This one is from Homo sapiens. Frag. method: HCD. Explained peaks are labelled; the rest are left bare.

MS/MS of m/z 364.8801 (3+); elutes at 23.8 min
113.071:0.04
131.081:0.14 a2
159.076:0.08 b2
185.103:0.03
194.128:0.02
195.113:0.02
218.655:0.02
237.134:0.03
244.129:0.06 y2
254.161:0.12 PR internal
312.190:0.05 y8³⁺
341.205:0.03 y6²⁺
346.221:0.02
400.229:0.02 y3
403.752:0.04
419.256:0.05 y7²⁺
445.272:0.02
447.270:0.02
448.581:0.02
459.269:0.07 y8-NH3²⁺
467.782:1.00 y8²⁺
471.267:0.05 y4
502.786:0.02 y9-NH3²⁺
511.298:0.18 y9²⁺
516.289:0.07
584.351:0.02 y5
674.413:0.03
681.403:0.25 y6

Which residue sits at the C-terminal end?
The residue is glutamine (Q).

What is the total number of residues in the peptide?
Number of residues: 10.

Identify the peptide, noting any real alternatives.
{"ASPRPLARPQ": 0.99}